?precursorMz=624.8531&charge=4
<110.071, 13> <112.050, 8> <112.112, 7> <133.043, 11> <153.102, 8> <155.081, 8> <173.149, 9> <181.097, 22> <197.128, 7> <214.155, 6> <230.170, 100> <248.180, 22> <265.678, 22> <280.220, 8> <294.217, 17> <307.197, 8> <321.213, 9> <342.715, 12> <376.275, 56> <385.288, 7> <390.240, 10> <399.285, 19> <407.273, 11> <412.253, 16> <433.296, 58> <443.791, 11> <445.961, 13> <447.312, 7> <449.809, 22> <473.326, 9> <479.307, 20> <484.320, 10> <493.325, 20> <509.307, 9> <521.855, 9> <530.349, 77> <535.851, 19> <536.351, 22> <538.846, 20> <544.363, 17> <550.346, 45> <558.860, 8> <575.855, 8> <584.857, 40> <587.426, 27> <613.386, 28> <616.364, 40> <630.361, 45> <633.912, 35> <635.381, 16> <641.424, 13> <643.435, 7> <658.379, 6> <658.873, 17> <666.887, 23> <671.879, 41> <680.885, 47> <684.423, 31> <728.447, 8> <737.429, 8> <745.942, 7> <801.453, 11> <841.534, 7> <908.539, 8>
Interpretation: (+229.16)-K(+229.16)PLTSNC(+57.02)TIQIAT(+79.97)PGK(+229.16)
Est. probability: 0.99
Modifications: a TMT 6/10/11-plex tag on the N-terminus, a TMT 6/10/11-plex tag on K1, carbamidomethylation on C7, phosphorylation on T13 and a TMT 6/10/11-plex tag on K16
Chemical formula: C98[13C]12H190N24[15N]3O33PS
Mass error: +1.7 ppm
Matched intensity: 56%
Bonds covered: 12 of 15
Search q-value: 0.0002
Observed mass: 2495.383 Da
Residues whose order the peaks leave open: P2-L3, I11-T13
Identified fragments:
<110.071, 13> [none] <112.050, 8> [none] <112.112, 7> [none] <133.043, 11> [Imm-C(cam)] <153.102, 8> [none] <155.081, 8> [internal PG] <173.149, 9> [none] <181.097, 22> [none] <197.128, 7> [none] <214.155, 6> [none] <230.170, 100> [cleaved tag] <248.180, 22> [none] <265.678, 22> [y3^2] <280.220, 8> [none] <294.217, 17> [b1^2] <307.197, 8> [y4-98^2] <321.213, 9> [none] <342.715, 12> [y5-98^2] <376.275, 56> [y1] <385.288, 7> [none] <390.240, 10> [none] <399.285, 19> [b3^2] <407.273, 11> [none] <412.253, 16> [none] <433.296, 58> [y2] <443.791, 11> [none] <445.961, 13> [none] <447.312, 7> [none] <449.809, 22> [b4^2] <473.326, 9> [none] <479.307, 20> [none] <484.320, 10> [b5-18^2] <493.325, 20> [b5^2] <509.307, 9> [none] <521.855, 9> [none] <530.349, 77> [y3] <535.851, 19> [none] <536.351, 22> [none] <538.846, 20> [none] <544.363, 17> [none] <550.346, 45> [b6^2] <558.860, 8> [none] <575.855, 8> [none] <584.857, 40> [none] <587.426, 27> [b1] <613.386, 28> [y4-98] <616.364, 40> [none] <630.361, 45> [b7^2] <633.912, 35> [none] <635.381, 16> [none] <641.424, 13> [none] <643.435, 7> [none] <658.379, 6> [none] <658.873, 17> [none] <666.887, 23> [none] <671.879, 41> [b8-18^2] <680.885, 47> [b8^2] <684.423, 31> [y5-98] <728.447, 8> [none] <737.429, 8> [b9^2] <745.942, 7> [none] <801.453, 11> [b10^2] <841.534, 7> [none] <908.539, 8> [none]

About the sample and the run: The sample was sourced from Homo sapiens. The proteins underwent trypsin digestion. Data acquired on Q Exactive.